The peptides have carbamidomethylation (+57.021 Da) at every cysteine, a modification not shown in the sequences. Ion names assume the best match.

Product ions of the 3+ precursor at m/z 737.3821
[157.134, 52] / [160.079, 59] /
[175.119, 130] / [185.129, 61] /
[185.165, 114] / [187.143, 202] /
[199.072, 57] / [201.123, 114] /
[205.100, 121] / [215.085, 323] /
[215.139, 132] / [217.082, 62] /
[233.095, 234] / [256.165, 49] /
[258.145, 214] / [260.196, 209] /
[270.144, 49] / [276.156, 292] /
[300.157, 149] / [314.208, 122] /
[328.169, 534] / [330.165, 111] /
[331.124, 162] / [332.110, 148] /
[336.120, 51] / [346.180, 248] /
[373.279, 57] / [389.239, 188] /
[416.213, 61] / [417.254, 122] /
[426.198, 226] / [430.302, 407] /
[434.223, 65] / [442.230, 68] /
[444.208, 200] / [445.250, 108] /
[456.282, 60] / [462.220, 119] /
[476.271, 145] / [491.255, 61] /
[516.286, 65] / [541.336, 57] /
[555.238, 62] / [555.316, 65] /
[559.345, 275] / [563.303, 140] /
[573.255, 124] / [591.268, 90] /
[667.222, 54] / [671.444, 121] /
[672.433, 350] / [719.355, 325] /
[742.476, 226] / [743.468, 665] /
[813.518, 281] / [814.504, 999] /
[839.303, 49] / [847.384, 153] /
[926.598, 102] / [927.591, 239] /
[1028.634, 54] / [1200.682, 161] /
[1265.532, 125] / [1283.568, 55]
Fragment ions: y8 = 814.504, y7 = 743.468, b3-H2O = 328.169, y4 = 430.302, y6 = 672.433, b2-H2O = 215.085, y5 = 559.345, b3 = 346.180, y9 = 927.591, b2 = 233.095, internal-VAS = 258.145, y2 = 260.196, y3^2+ = 187.143, y12 = 1200.682, b8 = 847.384, internal-IQ(deam)G = 300.157, internal-SED = 332.110, internal-TL = 215.139, b12-H2O = 1265.532, internal-TLV = 314.208, a4 = 417.254, a2 = 205.100, internal-DTL = 330.165, b4 = 445.250, b5 = 516.286, internal-SE = 217.082, internal-LA = 185.129, y3 = 373.279, internal-SE-H2O = 199.072, y10 = 1028.634, internal-LA-CO = 157.134, internal-DYG = 336.120, internal-LAA = 256.165
Leading candidate: MTLVASEDYGDTLAAIQ(deam)GLLK
Est. probability: 0.99
Other candidates: none found
Molecular formula: C97H160N22O34S; Monoisotopic mass: 2209.1188 Da; Mass error: +2.6 ppm; Protein's organism: Mus musculus; Precursor neutral mass: 2209.124 Da; Order not fixed by the main ion series: M1-T2, S6-D8, G10-D11, L20-K21

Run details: The analysed material came from Mus musculus. Experimental condition: material: whole brain lysate immunoprecipitate; treatment: control IgG IP; extract: gel plug in-gel tryptic digest. Digestion protease: trypsin. What were the spectra measured on? Q Exactive Plus.